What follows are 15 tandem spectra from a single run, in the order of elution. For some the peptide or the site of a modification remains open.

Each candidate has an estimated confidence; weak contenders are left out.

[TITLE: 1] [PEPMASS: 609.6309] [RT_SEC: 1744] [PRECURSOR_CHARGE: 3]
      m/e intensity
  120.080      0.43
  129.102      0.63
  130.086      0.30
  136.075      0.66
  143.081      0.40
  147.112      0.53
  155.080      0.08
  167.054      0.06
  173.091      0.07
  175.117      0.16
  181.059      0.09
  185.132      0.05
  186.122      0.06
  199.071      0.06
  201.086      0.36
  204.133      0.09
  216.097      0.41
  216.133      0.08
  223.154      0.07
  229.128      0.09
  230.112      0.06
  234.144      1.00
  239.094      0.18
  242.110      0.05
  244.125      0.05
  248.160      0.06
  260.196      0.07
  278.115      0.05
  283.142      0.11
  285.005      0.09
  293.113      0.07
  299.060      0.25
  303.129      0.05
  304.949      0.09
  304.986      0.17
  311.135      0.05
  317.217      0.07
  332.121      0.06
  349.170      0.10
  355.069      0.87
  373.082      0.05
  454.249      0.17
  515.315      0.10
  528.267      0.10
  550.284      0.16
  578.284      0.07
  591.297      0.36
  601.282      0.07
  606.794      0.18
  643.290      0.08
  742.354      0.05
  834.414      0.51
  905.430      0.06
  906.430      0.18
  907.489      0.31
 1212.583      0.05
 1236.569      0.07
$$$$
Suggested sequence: AASQSGLGPSHPSLSTN[+0.9840]SK, probability 90%
Modifications: deamidation on N17 | Calculated mass: 1825.8806 Da | Mass error: -5.3 ppm
Peak assignments: 147.112 (y1), 234.144 (y2), 349.170 (y3), 834.414 (y8), 578.284 (y11(2+)), 1212.583 (y12), 606.794 (y12(2+)), 143.081 (b2), 230.112 (b3), 129.102 (y1-18), 130.086 (y1-17), 216.133 (y2-18), 242.110 (GPS internal), 303.129 (SQS internal), 601.282 (PSLSTN[+0.9840] internal)

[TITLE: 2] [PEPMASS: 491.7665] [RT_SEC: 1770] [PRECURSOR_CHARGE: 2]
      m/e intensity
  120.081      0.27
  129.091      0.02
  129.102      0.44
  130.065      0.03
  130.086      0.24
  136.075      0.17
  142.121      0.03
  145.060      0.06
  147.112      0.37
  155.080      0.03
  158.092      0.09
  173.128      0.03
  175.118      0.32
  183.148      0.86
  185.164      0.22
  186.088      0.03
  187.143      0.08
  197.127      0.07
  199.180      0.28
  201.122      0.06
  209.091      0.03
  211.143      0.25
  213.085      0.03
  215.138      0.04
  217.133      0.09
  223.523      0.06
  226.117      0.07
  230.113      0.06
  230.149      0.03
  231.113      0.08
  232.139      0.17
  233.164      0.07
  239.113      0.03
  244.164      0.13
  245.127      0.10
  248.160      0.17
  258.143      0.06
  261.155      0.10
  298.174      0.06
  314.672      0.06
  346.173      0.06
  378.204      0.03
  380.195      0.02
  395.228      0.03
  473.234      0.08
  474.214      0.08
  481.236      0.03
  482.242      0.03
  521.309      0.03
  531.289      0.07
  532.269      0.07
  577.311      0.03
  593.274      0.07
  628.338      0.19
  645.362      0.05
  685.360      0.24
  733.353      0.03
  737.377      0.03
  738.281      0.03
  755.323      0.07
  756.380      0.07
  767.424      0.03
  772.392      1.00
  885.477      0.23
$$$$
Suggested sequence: PLSGPGIEGR, probability 99%
Modifications: none | Calculated mass: 981.5243 Da | Mass error: -6.0 ppm
Peak assignments: 175.118 (y1), 232.139 (y2), 531.289 (y5), 628.338 (y6), 314.672 (y6(2+)), 685.360 (y7), 772.392 (y8), 885.477 (y9), 211.143 (b2), 298.174 (b3), 158.092 (y1-17), 183.148 (a2), 145.060 (SG internal), 155.080 (GP internal), 173.128 (LS-28 internal), 201.122 (LS internal), 258.143 (LSG internal)

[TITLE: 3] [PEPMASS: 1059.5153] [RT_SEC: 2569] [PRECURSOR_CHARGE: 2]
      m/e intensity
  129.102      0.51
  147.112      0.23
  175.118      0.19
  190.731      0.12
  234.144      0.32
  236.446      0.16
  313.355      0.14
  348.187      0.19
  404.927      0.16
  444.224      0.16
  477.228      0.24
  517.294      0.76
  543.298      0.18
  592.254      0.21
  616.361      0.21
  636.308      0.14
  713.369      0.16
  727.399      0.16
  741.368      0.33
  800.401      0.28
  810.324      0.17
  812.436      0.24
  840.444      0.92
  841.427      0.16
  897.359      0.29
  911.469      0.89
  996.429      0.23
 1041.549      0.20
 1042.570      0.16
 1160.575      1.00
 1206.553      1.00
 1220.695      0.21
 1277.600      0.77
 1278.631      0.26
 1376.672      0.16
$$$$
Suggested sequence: KFAQEHVAPLVSSMDENSK as its M+1 isotope, probability 99%
Modifications: none | Calculated mass: 2116.0259 Da
Peak assignments: 147.112 (y1), 234.144 (y2), 348.187 (y3), 477.228 (y4), 592.254 (y5), 810.324 (y7), 897.359 (y8), 996.429 (y9), 1206.553 (y11), 1277.600 (y12), 1376.672 (y13), 741.368 (b6), 840.444 (b7), 911.469 (b8), 129.102 (y1-18), 713.369 (a6), 812.436 (a7)

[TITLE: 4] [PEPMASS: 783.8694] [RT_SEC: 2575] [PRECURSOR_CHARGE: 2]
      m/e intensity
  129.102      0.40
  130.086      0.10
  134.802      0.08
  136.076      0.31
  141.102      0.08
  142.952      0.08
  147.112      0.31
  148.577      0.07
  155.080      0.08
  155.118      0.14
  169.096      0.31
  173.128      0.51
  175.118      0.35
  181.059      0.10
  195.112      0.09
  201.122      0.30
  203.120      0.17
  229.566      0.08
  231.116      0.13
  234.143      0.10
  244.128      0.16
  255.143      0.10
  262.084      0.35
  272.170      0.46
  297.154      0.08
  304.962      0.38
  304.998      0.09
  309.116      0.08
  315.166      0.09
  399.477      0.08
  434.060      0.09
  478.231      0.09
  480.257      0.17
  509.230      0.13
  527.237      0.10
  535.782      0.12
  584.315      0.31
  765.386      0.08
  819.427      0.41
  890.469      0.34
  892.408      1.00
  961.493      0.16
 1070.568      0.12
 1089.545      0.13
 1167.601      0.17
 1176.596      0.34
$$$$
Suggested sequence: NM[+15.9949]QSQAAPLEGTFR as its M+1 isotope, probability 99%
Modifications: oxidation on M2 | Calculated mass: 1564.7304 Da
Peak assignments: 175.118 (y1), 480.257 (y4), 819.427 (y7), 890.469 (y8), 961.493 (y9), 1176.596 (y11), 262.084 (b2)

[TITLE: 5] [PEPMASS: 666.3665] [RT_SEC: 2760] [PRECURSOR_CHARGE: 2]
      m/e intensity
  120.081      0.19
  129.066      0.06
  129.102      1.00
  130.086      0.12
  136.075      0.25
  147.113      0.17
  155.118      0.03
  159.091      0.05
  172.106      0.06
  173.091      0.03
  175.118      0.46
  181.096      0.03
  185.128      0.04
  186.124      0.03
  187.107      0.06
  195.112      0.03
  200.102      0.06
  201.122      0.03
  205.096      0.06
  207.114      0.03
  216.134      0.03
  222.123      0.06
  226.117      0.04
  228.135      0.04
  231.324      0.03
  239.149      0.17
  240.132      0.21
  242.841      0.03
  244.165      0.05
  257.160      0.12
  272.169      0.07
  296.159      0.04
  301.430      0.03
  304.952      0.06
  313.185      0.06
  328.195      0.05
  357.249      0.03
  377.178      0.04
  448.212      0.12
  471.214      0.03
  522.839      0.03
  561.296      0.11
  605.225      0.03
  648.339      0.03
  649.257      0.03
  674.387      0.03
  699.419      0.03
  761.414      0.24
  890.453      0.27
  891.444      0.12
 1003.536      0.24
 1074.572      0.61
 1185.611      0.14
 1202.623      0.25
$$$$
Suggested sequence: KQALESILASDR as its M+1 isotope, probability 99%
Modifications: none | Calculated mass: 1329.7252 Da
Peak assignments: 175.118 (y1), 377.178 (y3), 448.212 (y4), 561.296 (y5), 674.387 (y6), 761.414 (y7), 890.453 (y8), 1003.536 (y9), 1074.572 (y10), 1202.623 (y11), 257.160 (b2), 328.195 (b3), 1185.611 (y11-17), 239.149 (b2-18), 240.132 (b2-17), 172.106 (QA-28 internal), 185.128 (AL internal), 200.102 (QA internal), 201.122 (SI internal), 313.185 (QAL internal)

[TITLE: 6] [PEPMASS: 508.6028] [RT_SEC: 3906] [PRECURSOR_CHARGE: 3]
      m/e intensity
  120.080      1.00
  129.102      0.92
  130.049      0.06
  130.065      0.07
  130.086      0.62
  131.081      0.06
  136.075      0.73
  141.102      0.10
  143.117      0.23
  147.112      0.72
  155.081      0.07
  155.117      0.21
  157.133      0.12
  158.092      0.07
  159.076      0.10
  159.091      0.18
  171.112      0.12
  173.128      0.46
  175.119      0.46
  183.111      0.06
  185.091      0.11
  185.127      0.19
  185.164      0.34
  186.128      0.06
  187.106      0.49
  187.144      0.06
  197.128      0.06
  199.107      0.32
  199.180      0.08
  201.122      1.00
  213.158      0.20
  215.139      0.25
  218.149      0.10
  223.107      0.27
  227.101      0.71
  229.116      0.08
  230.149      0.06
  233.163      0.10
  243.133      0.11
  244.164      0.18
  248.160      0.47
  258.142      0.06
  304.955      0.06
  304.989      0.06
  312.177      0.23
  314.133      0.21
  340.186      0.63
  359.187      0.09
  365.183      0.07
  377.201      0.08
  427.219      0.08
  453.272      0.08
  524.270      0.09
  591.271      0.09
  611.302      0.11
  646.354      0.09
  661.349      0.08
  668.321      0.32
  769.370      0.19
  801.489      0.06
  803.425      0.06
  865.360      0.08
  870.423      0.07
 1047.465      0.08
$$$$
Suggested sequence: LSPELLTTGSFETK as its M+1 isotope, probability 99%
Modifications: none | Calculated mass: 1521.7926 Da
Peak assignments: 147.112 (y1), 248.160 (y2), 377.201 (y3), 524.270 (y4), 611.302 (y5), 668.321 (y6), 769.370 (y7), 870.423 (y8), 201.122 (b2), 427.219 (b4), 129.102 (y1-18), 130.086 (y1-17), 230.149 (y2-18), 359.187 (y3-18), 183.111 (b2-18), 173.128 (a2), 314.133 (SPE internal), 340.186 (PEL internal), 453.272 (PELL internal), 120.080 (imm(F))

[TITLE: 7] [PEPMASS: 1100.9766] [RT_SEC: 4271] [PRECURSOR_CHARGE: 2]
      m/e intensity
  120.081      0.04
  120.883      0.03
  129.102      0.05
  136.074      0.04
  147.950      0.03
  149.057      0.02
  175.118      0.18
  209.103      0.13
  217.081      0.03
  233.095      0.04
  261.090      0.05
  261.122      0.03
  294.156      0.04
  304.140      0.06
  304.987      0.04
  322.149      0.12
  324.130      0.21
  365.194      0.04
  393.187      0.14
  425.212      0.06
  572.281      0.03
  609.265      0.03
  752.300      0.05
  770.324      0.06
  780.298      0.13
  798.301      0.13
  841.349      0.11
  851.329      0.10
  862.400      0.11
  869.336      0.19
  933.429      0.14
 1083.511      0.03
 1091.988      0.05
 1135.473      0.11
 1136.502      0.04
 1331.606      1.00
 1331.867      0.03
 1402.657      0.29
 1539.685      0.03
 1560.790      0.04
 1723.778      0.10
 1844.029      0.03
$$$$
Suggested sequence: EMTDPSHAPVSDMVMFSYR as its M+1 isotope, probability 99%
Modifications: none | Calculated mass: 2198.9435 Da
Peak assignments: 175.118 (y1), 425.212 (y3), 572.281 (y4), 933.429 (y7), 1135.473 (y9), 1331.606 (y11), 1402.657 (y12), 1539.685 (y13), 1723.778 (y15), 862.400 (y15(2+)), 261.090 (b2), 798.301 (b7), 869.336 (b8), 609.265 (y10-17(2+)), 780.298 (b7-18), 851.329 (b8-18), 233.095 (a2), 841.349 (a8), 209.103 (HA internal), 217.081 (TD internal), 304.140 (PSH-18 internal), 322.149 (PSH internal), 393.187 (PSHA internal), 120.081 (imm(F)), 136.074 (imm(Y))

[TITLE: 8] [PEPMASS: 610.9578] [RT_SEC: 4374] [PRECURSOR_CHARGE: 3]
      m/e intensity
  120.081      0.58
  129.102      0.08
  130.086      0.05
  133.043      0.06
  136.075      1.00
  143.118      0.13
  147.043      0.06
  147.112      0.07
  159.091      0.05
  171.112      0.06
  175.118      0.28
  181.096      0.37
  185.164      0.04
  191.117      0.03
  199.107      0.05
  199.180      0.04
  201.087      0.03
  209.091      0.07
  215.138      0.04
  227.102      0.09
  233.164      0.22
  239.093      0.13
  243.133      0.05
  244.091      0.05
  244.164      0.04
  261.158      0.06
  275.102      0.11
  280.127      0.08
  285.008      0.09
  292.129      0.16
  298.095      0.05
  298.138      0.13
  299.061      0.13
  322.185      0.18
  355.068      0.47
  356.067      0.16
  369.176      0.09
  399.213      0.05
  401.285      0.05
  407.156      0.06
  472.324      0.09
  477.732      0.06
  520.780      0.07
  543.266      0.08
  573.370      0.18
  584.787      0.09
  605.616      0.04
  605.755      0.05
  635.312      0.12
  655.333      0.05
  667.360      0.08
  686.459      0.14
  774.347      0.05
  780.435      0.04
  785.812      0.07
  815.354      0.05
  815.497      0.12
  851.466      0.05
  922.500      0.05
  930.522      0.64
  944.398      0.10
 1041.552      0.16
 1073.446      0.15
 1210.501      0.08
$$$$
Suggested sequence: GLIVYQLENQPSEFR with a calcium ion in place of two protons (+37.947 Da) (unlocalised), probability 40%
Peak assignments: 175.118 (y1), 322.185 (y2), 635.312 (y5), 774.347 (y12(2+)), 171.112 (b2), 143.118 (a2), 120.081 (imm(F)), 136.075 (imm(Y))

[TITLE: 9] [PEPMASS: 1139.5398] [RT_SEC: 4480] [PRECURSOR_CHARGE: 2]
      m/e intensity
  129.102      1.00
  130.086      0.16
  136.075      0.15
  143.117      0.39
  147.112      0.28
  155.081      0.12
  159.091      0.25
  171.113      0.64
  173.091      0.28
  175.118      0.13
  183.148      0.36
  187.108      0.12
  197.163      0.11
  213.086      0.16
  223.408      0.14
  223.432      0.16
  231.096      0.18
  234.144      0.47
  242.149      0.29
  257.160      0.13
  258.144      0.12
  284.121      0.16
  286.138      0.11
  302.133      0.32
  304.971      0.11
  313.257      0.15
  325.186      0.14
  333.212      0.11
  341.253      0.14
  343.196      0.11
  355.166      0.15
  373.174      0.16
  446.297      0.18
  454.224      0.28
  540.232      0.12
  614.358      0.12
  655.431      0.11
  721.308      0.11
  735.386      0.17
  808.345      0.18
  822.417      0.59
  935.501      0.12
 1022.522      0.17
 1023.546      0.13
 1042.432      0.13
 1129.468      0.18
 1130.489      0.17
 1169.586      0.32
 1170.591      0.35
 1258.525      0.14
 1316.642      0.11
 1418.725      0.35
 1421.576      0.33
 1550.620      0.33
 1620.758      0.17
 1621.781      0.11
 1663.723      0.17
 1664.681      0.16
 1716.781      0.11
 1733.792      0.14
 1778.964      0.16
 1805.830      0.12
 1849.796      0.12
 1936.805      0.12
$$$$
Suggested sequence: KIVSWLEYESSFSGEEMQK as its M+1 isotope, probability 99%
Modifications: none | Calculated mass: 2276.0671 Da
Peak assignments: 147.112 (y1), 721.308 (y6), 808.345 (y7), 1042.432 (y9), 1129.468 (y10), 1258.525 (y11), 1421.576 (y12), 1550.620 (y13), 1663.723 (y14), 1849.796 (y15), 1936.805 (y16), 341.253 (b3), 614.358 (b5), 129.102 (y1-18), 130.086 (y1-17), 257.160 (y2-18), 258.144 (y2-17), 313.257 (a3), 136.075 (imm(Y)), 159.091 (imm(W))

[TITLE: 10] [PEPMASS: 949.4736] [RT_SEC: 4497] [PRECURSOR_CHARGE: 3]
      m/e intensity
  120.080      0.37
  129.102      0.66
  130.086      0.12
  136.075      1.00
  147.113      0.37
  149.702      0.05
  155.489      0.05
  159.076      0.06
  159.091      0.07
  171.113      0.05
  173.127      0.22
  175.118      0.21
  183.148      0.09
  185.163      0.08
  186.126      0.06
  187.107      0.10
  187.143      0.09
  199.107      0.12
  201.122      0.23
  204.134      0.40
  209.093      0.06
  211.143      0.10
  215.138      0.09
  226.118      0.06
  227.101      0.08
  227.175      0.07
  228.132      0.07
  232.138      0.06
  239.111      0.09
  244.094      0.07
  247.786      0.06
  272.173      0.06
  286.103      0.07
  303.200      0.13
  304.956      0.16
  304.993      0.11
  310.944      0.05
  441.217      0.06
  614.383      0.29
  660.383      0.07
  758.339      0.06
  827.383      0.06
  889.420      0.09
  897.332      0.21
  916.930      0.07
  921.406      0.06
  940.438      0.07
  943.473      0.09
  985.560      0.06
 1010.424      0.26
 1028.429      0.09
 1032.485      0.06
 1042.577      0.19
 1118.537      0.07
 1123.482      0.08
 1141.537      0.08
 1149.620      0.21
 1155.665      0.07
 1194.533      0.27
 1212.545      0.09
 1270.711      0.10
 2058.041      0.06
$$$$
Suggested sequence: EPYDHGSEILAYSIDLGDKQPLTVGK as its M+1 isotope, probability 90%
Modifications: none | Calculated mass: 2844.4182 Da
Peak assignments: 147.113 (y1), 204.134 (y2), 303.200 (y3), 614.383 (y6), 985.560 (y9), 1042.577 (y10), 1155.665 (y11), 1270.711 (y12), 227.101 (b2), 1028.429 (b9), 1212.545 (b11), 129.102 (y1-18), 130.086 (y1-17), 187.107 (y2-17), 209.093 (b2-18), 897.332 (b8-18), 1010.424 (b9-18), 1123.482 (b10-18), 1194.533 (b11-18), 199.107 (a2), 943.473 (precursor-17(3+)), 171.113 (LG internal), 173.127 (SI-28 internal), 183.148 (PL-28 internal), 187.143 (LT-28 internal), 201.122 (SI internal), 211.143 (PL internal), 215.138 (LT internal), 226.118 (QP internal), 227.175 (IL internal), 136.075 (imm(Y))

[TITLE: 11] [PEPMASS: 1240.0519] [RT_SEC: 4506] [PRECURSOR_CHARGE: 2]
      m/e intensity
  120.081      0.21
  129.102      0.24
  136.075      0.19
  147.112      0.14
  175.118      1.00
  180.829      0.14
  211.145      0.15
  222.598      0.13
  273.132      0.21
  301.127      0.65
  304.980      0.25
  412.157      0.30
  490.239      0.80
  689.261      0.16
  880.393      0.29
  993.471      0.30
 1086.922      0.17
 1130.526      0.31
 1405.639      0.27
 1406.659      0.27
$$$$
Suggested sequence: HYEMQQQQFQHLFQDWER as its M+1 isotope, probability 90%
Modifications: none | Calculated mass: 2477.0971 Da
Peak assignments: 175.118 (y1), 490.239 (y3), 880.393 (y6), 993.471 (y7), 1130.526 (y8), 1405.639 (y10), 301.127 (b2), 689.261 (b5), 412.157 (b3-18), 273.132 (a2), 120.081 (imm(F)), 136.075 (imm(Y))

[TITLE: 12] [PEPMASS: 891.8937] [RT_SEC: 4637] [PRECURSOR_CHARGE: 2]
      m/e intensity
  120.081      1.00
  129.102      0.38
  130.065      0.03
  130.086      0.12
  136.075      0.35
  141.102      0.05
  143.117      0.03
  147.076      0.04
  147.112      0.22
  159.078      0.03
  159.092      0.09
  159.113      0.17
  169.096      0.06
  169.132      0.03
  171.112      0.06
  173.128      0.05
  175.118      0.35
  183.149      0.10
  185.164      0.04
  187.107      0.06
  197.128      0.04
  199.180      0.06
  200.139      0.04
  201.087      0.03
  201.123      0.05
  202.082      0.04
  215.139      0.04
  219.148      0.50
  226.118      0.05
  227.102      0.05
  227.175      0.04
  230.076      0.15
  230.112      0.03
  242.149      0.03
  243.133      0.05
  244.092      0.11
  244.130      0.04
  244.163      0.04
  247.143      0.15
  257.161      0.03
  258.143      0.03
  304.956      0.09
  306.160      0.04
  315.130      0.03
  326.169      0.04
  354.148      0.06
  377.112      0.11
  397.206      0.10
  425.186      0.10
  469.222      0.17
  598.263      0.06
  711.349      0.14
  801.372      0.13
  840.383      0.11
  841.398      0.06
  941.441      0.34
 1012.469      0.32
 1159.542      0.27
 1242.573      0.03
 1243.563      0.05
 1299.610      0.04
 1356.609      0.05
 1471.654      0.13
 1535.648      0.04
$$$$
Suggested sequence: FVDGGM[+15.9949]FATELEYMR as its M+1 isotope, probability 99%
Modifications: oxidation on M6 | Calculated mass: 1780.7800 Da
Peak assignments: 175.118 (y1), 306.160 (y2), 469.222 (y3), 598.263 (y4), 711.349 (y5), 840.383 (y6), 941.441 (y7), 1012.469 (y8), 1159.542 (y9), 1535.648 (y13), 247.143 (b2), 1242.573 (y10-64), 1471.654 (y13-64), 219.148 (a2), 215.139 (EL-28 internal), 230.076 (DGG internal), 243.133 (EL internal), 377.112 (DGGM[+15.9949] internal), 120.081 (imm(F)), 136.075 (imm(Y))

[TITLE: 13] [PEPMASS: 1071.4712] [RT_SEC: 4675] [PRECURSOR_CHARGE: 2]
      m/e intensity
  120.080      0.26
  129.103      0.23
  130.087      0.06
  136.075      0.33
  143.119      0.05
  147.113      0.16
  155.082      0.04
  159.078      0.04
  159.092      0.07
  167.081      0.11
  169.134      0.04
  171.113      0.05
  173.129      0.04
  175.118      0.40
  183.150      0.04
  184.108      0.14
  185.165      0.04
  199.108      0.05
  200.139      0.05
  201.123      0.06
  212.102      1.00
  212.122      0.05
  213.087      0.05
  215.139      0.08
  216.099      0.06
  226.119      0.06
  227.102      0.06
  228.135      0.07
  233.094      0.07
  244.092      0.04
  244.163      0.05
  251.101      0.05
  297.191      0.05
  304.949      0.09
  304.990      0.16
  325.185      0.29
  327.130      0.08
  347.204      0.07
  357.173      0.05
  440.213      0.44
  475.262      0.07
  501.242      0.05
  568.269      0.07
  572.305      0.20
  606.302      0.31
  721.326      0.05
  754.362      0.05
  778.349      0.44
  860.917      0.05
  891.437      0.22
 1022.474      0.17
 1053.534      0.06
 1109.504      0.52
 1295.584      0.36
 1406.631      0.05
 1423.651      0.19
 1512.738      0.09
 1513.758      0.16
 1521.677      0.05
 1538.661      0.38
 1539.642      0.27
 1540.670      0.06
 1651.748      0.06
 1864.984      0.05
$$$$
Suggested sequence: YDPNIDQWSMLGDMQTAR as its M+1 isotope, probability 99%
Modifications: none | Calculated mass: 2139.9354 Da
Peak assignments: 175.118 (y1), 347.204 (y3), 475.262 (y4), 606.302 (y5), 721.326 (y6), 778.349 (y7), 891.437 (y8), 1022.474 (y9), 1109.504 (y10), 1295.584 (y11), 1423.651 (y12), 1538.661 (y13), 1651.748 (y14), 1406.631 (y12-17), 251.101 (a2), 143.119 (LG-28 internal), 171.113 (LG internal), 184.108 (PN-28 internal), 200.139 (NI-28 internal), 212.102 (PN internal), 213.087 (DP internal), 216.099 (DQ-28 internal), 228.135 (NI internal), 244.092 (DQ internal), 325.185 (PNI internal), 327.130 (DPN internal), 440.213 (DPNI internal), 568.269 (PNIDQ internal), 136.075 (imm(Y)), 159.092 (imm(W))

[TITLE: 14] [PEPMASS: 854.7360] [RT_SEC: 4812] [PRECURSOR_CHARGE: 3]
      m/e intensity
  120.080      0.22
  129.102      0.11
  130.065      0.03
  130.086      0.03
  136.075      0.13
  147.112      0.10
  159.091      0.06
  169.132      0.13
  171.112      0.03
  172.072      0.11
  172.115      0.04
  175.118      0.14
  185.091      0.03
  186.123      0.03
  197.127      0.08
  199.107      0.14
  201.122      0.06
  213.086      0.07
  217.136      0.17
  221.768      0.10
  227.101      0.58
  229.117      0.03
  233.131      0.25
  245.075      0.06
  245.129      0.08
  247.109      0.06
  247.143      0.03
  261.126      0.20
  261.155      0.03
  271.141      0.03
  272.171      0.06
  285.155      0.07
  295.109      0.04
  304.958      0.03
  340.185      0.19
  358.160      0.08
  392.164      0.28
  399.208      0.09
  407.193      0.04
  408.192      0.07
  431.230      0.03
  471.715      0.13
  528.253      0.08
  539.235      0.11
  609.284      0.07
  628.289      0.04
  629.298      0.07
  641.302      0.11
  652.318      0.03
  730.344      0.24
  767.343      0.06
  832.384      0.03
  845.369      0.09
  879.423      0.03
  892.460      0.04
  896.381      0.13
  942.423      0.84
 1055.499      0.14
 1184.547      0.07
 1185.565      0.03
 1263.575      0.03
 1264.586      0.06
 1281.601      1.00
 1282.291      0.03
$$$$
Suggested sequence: M[+15.9949]IMFLDELGNVPELPDTTEHSR as its M+2 isotope, probability 80%; MIM[+15.9949]FLDELGNVPELPDTTEHSR as its M+2 isotope, probability 15%
These differ only in where the modification sits.
Peak assignments under the best match: 175.118 (y1), 399.208 (y3), 528.253 (y4), 629.298 (y5), 730.344 (y6), 845.369 (y7), 942.423 (y8), 471.715 (y8(2+)), 1055.499 (y9), 1184.547 (y10), 1281.601 (y11), 641.302 (y11(2+)), 261.126 (b2), 392.164 (b3), 539.235 (b4), 652.318 (b5), 767.343 (b6), 896.381 (b7), 1264.586 (y11-17), 197.127 (b2-64), 832.384 (b7-64), 233.131 (a2), 171.112 (LG internal), 172.072 (GN internal), 185.091 (PD-28 internal), 199.107 (PE-28 internal), 201.122 (LD-28 internal), 213.086 (PD internal), 217.136 (IM-28 internal), 227.101 (PE internal), 229.117 (LD internal), 245.075 (DE internal), 245.129 (IM internal), 271.141 (GNV internal), 285.155 (LGN internal), 340.185 (PEL internal), 358.160 (LDE internal), 120.080 (imm(F))

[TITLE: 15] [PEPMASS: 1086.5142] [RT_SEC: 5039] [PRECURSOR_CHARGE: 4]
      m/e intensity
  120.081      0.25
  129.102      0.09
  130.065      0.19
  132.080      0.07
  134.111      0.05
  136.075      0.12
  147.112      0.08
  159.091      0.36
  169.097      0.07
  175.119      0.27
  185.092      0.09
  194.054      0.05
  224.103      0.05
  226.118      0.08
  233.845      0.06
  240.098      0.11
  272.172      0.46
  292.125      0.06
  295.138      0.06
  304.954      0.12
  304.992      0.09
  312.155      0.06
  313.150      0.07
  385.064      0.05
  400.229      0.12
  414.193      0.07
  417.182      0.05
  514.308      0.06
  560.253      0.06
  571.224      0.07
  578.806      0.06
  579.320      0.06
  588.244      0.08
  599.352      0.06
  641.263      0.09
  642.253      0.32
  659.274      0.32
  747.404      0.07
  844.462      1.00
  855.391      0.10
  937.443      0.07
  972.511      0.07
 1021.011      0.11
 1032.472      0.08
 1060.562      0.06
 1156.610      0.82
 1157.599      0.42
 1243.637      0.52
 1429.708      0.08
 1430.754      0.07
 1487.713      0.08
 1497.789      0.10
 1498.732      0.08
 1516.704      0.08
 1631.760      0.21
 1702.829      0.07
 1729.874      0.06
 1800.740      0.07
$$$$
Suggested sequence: TGNWEAPVDSTTGGLEQDVAQLN[+0.9840]IAEQSWSPSQPSFLQPR as its M+1 isotope, probability 45%; TGNWEAPVDSTTGGLEQ[+0.9840]DVAQLNIAEQSWSPSQPSFLQPR as its M+1 isotope, probability 10%; TGNWEAPVDSTTGGLEQDVAQ[+0.9840]LNIAEQSWSPSQPSFLQPR as its M+1 isotope, probability 10%; TGNWEAPVDSTTGGLEQDVAQLNIAEQSWSPSQPSFLQPR as its M+2 isotope, probability 10%
A deamidated peptide is hard to tell from a heavier isotope of the unmodified one.
Peak assignments under the best match: 175.119 (y1), 272.172 (y2), 400.229 (y3), 747.404 (y6), 844.462 (y7), 972.511 (y8), 1156.610 (y10), 578.806 (y10(2+)), 1243.637 (y11), 1429.708 (y12), 1157.599 (y20(2+)), 588.244 (b5), 659.274 (b6), 855.391 (b8), 1498.732 (y13-18), 571.224 (b5-17), 641.263 (b6-18), 642.253 (b6-17), 169.097 (AP internal), 185.092 (SP internal), 226.118 (QP internal), 295.138 (PSQ-18 internal), 312.155 (PVD internal), 313.150 (PSQ internal), 414.193 (QDVA internal), 120.081 (imm(F)), 159.091 (imm(W))

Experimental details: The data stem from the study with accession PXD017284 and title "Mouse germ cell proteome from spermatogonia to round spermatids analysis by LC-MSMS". The sample was prepared from Mus musculus. The proteins had been digested by trypsin. The measurements used Q Exactive HF as the mass spectrometer and HCD for fragmentation.